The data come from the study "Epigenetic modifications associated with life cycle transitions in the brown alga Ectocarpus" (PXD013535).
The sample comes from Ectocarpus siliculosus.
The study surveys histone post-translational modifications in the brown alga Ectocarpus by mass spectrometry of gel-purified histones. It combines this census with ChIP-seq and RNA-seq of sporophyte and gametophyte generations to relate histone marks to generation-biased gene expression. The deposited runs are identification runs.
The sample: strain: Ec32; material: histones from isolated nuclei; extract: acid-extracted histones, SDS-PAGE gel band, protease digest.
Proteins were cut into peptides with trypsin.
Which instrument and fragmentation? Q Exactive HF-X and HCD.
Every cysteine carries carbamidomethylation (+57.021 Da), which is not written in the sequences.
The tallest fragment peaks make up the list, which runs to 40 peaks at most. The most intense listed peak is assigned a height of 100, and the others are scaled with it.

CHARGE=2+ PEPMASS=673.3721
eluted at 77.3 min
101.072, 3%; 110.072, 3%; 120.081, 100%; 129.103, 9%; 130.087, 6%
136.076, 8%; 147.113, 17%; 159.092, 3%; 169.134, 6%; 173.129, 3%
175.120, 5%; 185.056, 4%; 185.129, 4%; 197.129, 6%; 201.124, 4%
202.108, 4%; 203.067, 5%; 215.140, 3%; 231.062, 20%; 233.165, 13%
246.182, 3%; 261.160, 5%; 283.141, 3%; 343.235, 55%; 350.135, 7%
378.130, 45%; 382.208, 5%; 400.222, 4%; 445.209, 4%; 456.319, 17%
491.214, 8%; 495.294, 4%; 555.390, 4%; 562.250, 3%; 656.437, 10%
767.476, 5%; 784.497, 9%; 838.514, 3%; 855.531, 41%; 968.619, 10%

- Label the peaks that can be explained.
  y1	147.113
y2	246.182
y3	343.235
y4	456.319
y5	555.390
y6	656.437
y7	784.497
y8	855.531
y9	968.619
b2	231.062
b3	378.130
b4	491.214
b5	562.250
y1-H2O	129.103
y1-NH3	130.087
a2	203.067
a3	350.135
PV-CO internal	169.134
TV-CO internal	173.129
IA internal	185.129
PV internal	197.129
TV internal	201.124
FI-CO internal	233.165
FI internal	261.160
AQTV internal	400.222
Q immonium	101.072
F immonium	120.081

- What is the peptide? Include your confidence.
  DDFIAQTVLPVK, 0.99